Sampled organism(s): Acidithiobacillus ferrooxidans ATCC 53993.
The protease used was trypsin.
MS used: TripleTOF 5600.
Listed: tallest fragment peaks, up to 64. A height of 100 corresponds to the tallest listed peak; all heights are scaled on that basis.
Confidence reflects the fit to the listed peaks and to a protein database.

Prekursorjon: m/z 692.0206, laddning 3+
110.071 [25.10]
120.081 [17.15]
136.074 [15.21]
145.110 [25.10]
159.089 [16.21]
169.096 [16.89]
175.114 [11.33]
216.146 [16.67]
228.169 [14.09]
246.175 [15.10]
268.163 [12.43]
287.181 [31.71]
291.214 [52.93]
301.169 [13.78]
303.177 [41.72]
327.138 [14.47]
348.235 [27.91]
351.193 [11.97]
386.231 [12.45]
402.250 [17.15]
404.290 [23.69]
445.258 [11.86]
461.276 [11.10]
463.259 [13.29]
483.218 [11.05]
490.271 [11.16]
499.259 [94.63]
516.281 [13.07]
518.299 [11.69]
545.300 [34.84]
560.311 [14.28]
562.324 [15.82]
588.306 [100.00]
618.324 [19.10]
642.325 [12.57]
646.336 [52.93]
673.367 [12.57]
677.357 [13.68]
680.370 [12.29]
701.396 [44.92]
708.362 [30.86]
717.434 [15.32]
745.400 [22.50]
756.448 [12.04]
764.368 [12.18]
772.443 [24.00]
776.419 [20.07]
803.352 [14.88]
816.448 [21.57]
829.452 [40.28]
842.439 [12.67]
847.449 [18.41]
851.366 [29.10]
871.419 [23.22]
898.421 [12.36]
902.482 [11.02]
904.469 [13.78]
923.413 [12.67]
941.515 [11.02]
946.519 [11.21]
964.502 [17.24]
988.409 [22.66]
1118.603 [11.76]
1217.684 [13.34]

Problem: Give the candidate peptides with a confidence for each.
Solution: [+144.1021]-TLADYYEQVAVDVDGK[+144.1021] 99%

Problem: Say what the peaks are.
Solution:
mz,ion
136.074,Imm-Y
145.110,cleaved tag
291.214,y1
348.235,y2
445.258,y3-H2O
463.259,y3
545.300,b4
562.324,y4
677.357,y5
680.370,a5
708.362,b5
776.419,y6
829.452,y7-H2O
847.449,y7
871.419,b6
946.519,y8

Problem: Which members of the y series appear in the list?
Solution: y1, y2, y3, y4, y5, y6, y7 and y8.

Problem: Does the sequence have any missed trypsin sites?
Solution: Count: 0.